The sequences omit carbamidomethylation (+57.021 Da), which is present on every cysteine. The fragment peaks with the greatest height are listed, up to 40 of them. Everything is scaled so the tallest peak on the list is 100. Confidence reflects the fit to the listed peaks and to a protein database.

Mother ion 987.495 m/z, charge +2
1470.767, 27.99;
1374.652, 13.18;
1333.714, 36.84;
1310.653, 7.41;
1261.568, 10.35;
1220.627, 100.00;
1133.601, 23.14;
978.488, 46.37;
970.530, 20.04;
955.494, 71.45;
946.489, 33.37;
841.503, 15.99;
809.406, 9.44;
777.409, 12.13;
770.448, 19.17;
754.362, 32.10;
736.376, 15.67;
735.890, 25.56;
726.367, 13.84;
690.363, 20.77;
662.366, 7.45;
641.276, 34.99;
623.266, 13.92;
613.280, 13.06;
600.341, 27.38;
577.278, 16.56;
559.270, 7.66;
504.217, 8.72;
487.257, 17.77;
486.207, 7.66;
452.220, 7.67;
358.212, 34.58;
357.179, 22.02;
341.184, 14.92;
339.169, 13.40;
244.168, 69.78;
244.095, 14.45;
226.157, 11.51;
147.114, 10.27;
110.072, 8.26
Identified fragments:
ion	m/z
y11	1220.627
p-CH4SO(2+)	955.494
y2	244.168
p-H2O(2+)	978.488
y12	1333.714
b5	641.276
y3	358.212
b6	754.362
y13	1470.767
y5	600.341
y13(2+)	735.890
y10	1133.601
b3	357.179
b6-CH4SO	690.363
y9	970.530
y7	770.448
y4	487.257
b5-CH4SO	577.278
y3-NH3	341.184
b2	244.095
b5-H2O	623.266
a6	726.367
b3-H2O	339.169
b12	1374.652
a5	613.280
y14-CH4SO(2+)	777.409
y2-H2O	226.157
b11	1261.568
y1	147.114
y14(2+)	809.406
b4	504.217
H immonium	110.072
b4-H2O	486.207
b12-CH4SO	1310.653
Peptide matches:
  ENLM(ox)HISYEAGILENPK - 0.99
Formula: C86H136N22O29S | Calculated monoisotopic mass: 1972.9564 Da | Share of listed intensity explained: 90% | Bonds covered: 14 of 16 | Protein: Argininosuccinate synthase (ASS1, P00966) | Protein's organism: Homo sapiens | Residues whose order the peaks leave open: E1-N2, E9-A10

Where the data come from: Sample: Homo sapiens. The method of fragmentation was HCD.